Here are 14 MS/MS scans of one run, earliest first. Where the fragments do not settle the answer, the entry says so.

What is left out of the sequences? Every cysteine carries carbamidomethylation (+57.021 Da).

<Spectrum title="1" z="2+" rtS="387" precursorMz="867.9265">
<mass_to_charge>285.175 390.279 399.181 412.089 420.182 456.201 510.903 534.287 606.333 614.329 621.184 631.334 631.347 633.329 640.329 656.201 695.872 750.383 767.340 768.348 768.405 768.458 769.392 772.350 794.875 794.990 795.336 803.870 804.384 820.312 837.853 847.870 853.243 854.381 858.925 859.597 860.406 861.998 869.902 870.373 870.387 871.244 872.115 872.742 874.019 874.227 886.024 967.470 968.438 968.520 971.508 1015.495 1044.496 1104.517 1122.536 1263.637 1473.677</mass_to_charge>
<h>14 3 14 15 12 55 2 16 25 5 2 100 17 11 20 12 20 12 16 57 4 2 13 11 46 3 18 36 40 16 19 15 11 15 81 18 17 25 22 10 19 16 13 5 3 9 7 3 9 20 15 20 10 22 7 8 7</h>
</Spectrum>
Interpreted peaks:
  534.287 y6
  631.347 y7
  768.405 y8
  968.520 y10
  640.329 y13++
  456.201 b4
  767.340 b7
  854.381 b8
  967.470 b9
  1104.517 b10
  794.875 b16++
  750.383 y8-H2O
  631.334 y13-H2O++
  695.872 y14-NH3++
  858.925 prec-H2O++
First choice: (pyro)-ESEKPVDSLHPGSATAK
Confidence: very low, 35%

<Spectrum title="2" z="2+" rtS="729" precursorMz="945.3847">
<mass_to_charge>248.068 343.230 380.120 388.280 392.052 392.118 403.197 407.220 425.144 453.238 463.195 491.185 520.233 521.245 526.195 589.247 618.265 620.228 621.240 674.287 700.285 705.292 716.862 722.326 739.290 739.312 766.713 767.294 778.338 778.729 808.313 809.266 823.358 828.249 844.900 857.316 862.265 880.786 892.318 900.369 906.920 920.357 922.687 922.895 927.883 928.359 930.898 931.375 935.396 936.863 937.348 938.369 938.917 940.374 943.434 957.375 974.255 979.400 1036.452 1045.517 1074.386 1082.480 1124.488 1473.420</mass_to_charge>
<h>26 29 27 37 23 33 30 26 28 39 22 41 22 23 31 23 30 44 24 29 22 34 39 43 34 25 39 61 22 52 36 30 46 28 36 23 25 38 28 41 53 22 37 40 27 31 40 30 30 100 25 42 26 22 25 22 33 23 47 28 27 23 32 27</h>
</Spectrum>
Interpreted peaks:
  521.245 y5
  722.326 y7
  935.396 y10
  1036.452 y11
  700.285 y14++
  778.338 y16++
  248.068 b2
  392.118 b4
  491.185 b5
  620.228 b6
  767.294 b7
  618.265 y6-NH3
  705.292 y7-NH3
  937.348 b9-H2O
  463.195 a5
  936.863 prec-NH3++
First choice: SCSGVEFSTS(-h2o)GSSNTDTGK
Confidence: low, 40%
Alternatives: SCSGVEFSTSGS(-h2o)SNTDTGK, low, 40%

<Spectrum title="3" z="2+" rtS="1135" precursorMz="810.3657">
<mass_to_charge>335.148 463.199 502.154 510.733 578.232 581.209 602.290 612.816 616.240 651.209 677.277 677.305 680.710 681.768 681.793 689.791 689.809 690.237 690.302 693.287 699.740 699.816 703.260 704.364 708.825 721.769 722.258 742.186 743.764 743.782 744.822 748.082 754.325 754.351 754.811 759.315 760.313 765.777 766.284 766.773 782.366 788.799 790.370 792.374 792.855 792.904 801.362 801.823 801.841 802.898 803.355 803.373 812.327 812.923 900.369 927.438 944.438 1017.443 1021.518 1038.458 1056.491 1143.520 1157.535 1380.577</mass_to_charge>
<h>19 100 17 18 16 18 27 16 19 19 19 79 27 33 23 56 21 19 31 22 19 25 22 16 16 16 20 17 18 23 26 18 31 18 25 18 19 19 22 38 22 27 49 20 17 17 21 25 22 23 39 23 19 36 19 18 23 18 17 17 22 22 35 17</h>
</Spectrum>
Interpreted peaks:
  335.148 y2
  463.199 y3
  578.232 y4
  677.305 y5
  927.438 y7
  689.809 y10++
  1157.535 b9
  744.822 y11-H2O++
  801.362 prec-H2O++
First choice: IQYCQHLVDQCR
Confidence: high, 99%

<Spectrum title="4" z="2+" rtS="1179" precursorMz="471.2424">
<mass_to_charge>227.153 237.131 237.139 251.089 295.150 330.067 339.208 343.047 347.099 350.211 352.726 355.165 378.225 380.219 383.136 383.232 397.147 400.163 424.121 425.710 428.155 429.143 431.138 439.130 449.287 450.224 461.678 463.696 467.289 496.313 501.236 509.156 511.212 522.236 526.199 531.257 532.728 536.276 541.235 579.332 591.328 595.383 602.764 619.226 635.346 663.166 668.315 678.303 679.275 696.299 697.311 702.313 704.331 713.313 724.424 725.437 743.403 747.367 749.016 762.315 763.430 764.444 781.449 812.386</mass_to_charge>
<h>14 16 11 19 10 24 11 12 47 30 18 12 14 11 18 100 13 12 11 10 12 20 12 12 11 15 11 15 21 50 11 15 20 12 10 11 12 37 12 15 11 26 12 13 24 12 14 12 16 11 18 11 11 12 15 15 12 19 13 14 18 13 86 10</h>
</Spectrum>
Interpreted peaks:
  595.383 y5
  724.424 y6
  781.449 y7
  347.099 b3
  764.444 y7-NH3
  428.155 b4-H2O
  541.235 b5-H2O
  678.303 b6-H2O
First choice: CGEVIHVK
Confidence: low, 40%

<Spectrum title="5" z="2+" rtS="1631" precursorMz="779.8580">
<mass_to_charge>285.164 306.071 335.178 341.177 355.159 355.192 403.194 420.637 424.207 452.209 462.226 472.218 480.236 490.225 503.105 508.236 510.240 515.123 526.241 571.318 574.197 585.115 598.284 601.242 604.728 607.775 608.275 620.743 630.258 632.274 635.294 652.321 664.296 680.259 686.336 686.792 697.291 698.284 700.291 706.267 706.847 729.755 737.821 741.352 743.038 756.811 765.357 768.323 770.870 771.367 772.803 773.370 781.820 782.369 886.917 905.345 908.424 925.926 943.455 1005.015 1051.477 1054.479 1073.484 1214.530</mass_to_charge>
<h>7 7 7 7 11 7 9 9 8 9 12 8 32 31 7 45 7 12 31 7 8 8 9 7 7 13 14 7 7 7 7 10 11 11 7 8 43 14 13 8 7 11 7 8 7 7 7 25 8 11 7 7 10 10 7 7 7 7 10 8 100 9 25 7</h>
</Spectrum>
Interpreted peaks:
  697.291 y5
  768.323 y6
  1051.477 y9
  526.241 y9++
  1214.530 y10
  607.775 y10++
  508.236 b5
  680.259 y5-NH3
  490.225 b5-H2O
  773.370 b8-H2O
  355.192 int(PSVA)
  608.275 y10++ isotope
First choice: VASSYPSVAPYCTR(cit)
Confidence: very low, 30%

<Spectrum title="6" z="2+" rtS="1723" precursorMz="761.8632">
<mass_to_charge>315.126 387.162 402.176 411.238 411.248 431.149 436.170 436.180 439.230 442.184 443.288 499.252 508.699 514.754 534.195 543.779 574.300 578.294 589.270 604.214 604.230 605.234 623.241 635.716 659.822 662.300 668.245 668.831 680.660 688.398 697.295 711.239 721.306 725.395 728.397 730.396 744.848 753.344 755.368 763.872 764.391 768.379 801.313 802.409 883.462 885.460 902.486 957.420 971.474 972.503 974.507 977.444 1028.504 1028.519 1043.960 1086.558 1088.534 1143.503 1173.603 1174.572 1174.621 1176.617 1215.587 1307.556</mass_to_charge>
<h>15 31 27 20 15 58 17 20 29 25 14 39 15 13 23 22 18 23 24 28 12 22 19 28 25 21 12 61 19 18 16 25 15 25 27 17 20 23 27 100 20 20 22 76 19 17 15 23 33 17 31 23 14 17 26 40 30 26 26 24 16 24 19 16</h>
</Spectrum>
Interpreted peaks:
  411.248 y3
  574.300 y4
  802.409 y6
  972.503 y8
  1086.558 y10
  543.779 y10++
  1173.603 y11
  668.831 y12++
  721.306 b8
  578.294 y11-H2O++
  659.822 y12-H2O++
  604.230 b7-H2O
  753.344 prec-NH3++
First choice: DAYSGGAVN(deam)LYHVR
Confidence: medium, 75%

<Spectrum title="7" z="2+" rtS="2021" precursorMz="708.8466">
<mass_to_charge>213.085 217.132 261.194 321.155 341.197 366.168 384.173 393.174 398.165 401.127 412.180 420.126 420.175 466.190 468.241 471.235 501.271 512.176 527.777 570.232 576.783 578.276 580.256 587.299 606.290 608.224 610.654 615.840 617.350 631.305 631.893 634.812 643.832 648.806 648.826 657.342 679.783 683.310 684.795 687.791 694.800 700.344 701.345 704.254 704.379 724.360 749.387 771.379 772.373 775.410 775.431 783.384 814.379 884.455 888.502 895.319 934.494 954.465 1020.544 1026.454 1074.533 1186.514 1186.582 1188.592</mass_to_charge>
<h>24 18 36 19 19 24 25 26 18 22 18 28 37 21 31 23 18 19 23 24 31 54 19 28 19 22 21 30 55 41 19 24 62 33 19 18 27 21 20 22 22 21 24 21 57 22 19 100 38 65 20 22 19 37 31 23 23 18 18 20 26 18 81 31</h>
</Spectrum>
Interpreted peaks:
  617.350 y5
  704.379 y6
  775.410 y7
  888.502 y8
  1186.582 y11
  527.777 y10-H2O++
  634.812 y12-NH3++
  512.176 b5-NH3
  700.344 prec-NH3++
  398.165 int(VNSN(-nh3))
  412.180 int(NSN(-nh3)L)
First choice: MVNSN(-nh3)LASVEELK
Confidence: very low, 20%
Alternatives: MVN(-nh3)SNLASVEELK, very low, 20%

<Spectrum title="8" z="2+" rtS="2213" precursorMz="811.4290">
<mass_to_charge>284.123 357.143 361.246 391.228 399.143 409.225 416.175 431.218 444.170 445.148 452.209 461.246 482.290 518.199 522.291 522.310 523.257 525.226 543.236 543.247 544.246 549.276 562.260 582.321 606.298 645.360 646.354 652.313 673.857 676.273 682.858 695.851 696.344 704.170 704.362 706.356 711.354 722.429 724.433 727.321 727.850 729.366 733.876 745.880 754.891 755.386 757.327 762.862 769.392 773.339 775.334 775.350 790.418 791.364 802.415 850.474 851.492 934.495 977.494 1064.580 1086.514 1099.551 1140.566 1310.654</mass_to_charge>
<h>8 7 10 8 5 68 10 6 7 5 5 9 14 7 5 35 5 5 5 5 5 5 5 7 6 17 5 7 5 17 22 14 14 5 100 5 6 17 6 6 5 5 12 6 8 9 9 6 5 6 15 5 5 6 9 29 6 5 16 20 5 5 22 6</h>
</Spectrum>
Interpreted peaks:
  361.246 y3
  977.494 y8
  1140.566 y9
  606.298 y10++
  1310.654 y11
  704.362 y12++
  754.891 y13++
  482.290 b5
  645.360 b6
  562.260 y9-NH3++
  695.851 y12-NH3++
  745.880 y13-H2O++
  729.366 b13-H2O++
  802.415 prec-H2O++
First choice: LTPVAYGCK(carb)VETIK
Confidence: medium, 70%
Alternatives: LTPVAYGCKVETIK(carb), very low, 10%

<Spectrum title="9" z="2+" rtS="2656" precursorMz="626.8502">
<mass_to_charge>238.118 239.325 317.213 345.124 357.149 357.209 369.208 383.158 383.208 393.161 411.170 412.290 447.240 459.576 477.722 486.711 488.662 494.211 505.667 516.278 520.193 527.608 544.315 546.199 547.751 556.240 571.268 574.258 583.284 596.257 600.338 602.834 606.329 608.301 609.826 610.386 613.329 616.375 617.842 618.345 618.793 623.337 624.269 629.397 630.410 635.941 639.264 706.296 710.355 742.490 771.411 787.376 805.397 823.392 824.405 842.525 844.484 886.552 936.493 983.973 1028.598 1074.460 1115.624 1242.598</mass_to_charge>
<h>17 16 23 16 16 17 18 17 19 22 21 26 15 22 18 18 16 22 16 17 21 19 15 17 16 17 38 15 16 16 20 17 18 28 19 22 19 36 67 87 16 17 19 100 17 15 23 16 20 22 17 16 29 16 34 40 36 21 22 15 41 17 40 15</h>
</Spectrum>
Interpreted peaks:
  317.213 y3
  842.525 y8
  1028.598 y9
  1115.624 y10
  411.170 b3
  823.392 b7
  936.493 b8
  610.386 y6-H2O
  393.161 b3-H2O
  494.211 b4-H2O
  805.397 b7-H2O
  617.842 prec-H2O++
  618.345 prec-NH3++
  369.208 int(PTLG)
First choice: HSWTIPTLGLK
Confidence: medium, 65%

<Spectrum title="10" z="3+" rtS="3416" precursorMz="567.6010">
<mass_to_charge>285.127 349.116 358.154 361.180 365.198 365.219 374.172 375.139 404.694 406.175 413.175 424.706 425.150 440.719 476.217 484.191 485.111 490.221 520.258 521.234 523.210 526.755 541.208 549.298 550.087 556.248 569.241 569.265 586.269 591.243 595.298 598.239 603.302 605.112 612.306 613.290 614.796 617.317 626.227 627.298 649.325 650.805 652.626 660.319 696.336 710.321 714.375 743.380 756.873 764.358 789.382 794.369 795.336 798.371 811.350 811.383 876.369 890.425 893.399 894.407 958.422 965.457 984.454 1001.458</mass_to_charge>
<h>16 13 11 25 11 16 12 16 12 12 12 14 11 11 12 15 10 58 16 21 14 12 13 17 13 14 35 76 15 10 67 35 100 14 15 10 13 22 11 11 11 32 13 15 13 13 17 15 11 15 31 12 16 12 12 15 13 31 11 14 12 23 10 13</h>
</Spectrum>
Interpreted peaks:
  361.180 y3
  490.221 y4
  603.302 y5
  789.382 y6
  890.425 y7
  612.306 y10++
  660.319 y11-H2O++
  710.321 b6-H2O
  894.407 b8-H2O
First choice: DTFNHLT(-h2o)TWLEDAR
Confidence: very low, 20%
Alternatives: DT(-h2o)FNHLTTWLEDAR, very low, 10%; D(-h2o)TFNHLTTWLEDAR, very low, 5%

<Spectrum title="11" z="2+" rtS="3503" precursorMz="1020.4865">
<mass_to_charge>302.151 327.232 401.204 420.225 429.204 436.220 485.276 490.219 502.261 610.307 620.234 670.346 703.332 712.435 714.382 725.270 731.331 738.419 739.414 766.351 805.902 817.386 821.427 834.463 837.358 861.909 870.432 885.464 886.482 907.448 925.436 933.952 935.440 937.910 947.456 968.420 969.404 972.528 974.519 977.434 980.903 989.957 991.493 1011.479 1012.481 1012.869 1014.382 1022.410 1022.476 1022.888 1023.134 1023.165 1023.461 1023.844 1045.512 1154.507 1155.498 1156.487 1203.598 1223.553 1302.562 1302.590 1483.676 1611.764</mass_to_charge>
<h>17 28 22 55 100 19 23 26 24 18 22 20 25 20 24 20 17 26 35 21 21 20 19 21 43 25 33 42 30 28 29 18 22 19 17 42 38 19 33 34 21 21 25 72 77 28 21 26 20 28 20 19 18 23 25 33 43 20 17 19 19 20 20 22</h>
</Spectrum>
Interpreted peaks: none made
First choice: no peptide assigned

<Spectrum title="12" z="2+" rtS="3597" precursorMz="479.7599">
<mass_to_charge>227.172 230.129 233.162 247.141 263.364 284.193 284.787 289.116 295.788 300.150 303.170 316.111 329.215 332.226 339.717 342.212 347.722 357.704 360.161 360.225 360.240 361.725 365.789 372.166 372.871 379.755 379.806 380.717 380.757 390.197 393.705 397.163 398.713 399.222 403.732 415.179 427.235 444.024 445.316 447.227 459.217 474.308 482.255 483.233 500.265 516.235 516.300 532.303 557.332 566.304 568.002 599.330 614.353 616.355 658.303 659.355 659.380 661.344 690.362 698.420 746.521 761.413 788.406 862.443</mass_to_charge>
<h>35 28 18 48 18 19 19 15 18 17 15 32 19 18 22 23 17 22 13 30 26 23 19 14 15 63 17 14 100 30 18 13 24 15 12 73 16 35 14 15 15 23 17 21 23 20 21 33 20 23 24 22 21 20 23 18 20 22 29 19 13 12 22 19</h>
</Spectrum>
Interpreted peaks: none made
First choice: none found

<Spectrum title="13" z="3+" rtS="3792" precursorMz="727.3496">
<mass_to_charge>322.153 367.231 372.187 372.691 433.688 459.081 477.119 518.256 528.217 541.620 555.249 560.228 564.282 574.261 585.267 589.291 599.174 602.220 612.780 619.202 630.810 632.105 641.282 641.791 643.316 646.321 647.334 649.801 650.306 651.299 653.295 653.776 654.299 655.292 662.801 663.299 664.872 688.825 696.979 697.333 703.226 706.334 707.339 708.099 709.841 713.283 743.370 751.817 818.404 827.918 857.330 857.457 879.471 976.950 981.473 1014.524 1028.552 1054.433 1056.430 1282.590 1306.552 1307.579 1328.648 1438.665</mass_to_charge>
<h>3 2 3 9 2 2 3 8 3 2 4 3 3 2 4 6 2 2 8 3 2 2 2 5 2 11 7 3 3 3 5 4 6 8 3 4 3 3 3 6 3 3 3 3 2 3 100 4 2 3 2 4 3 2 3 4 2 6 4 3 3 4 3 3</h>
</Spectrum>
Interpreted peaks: none made
First choice: no peptide assigned

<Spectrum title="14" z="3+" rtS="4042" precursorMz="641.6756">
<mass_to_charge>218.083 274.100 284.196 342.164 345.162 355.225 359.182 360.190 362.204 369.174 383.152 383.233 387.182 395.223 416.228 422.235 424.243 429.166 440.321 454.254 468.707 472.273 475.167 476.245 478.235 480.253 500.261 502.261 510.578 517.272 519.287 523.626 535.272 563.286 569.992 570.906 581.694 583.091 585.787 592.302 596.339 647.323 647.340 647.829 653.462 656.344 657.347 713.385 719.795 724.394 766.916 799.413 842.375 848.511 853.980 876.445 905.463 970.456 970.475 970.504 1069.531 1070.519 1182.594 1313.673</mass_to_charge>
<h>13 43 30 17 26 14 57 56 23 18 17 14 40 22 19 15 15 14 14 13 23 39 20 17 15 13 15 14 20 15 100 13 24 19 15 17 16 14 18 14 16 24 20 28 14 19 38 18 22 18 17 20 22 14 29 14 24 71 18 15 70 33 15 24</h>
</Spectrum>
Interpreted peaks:
  422.235 y3
  519.287 y4
  656.344 y5
  970.475 y9
  1069.531 y10
  535.272 y10++
  853.980 y16++
  274.100 b3
  387.182 b4
  500.261 b5
  502.261 y4-NH3
  647.323 y12-NH3++
  369.174 b4-H2O
  472.273 a5
  284.196 int(GLI)
  647.829 y12-NH3++ isotope
First choice: SEGLILQLVGDAAHPQFK
Confidence: fairly high, 90%

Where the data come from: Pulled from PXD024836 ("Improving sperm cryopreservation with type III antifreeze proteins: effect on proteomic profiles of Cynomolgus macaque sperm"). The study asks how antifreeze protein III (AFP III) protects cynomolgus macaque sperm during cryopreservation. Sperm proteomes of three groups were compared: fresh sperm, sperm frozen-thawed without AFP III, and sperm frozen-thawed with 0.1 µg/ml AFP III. Sample conditions: organism: Macaca fascicularis; material: sperm. The protease here was trypsin. Instrument: timsTOF Pro.